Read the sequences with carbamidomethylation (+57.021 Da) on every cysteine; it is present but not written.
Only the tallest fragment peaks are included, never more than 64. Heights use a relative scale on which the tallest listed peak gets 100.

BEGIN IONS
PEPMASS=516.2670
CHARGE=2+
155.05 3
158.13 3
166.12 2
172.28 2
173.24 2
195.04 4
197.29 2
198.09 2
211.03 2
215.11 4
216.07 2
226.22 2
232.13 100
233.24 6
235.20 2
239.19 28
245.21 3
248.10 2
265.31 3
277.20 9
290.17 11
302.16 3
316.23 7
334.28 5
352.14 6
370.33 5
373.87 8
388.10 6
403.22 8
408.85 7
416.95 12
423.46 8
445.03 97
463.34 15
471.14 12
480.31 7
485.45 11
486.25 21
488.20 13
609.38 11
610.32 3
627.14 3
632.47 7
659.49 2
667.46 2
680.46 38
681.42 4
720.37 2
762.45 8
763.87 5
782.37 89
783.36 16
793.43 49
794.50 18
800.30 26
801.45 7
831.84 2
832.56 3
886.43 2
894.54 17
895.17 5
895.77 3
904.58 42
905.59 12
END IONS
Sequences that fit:
#1 HTIAVYDGR - 99%
Modified residues: none | Elemental formula: C45H70N14O14 | Calculated monoisotopic mass: 1030.5196 Da | Matched intensity: 53% | Cleavages seen: 5 of 8 | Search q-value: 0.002 | Protein's organism: Bacillus subtilis | Residues whose order the peaks leave open: V5-D7, G8-R9
Marked peaks: 232.13: y2 +GR, 609.38: y5 +VYD, 680.46: y6 +A, 793.43: y7 +I, 894.54: y8 +T, 239.19: b2 +HT, 352.14: b3 +I, 423.46: b4 +A, 800.30: b7 +VYD, 158.13: y1-17, 215.11: y2-17, 334.28: b3-18, 667.46: b6-18, 782.37: b7-18, 610.32: y5 M+1, 681.42: y6 M+1, 783.36: b7-18 M+1, 794.50: y7 M+1, 801.45: b7 M+1

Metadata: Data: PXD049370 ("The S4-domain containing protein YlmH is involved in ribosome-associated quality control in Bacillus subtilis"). The sample under study is from Bacillus subtilis subsp. subtilis str. 168. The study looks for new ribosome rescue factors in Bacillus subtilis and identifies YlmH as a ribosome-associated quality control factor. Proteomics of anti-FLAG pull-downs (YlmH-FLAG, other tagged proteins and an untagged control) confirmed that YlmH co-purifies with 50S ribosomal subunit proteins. The sample: strain: 168; material: cells; medium: LB; extract: anti-FLAG affinity pull-down, in-gel tryptic digest. For digestion, trypsin was used. Which instrument? Q Exactive Plus. Fragments were measured at unit resolution, so match them within 0.5 m/z.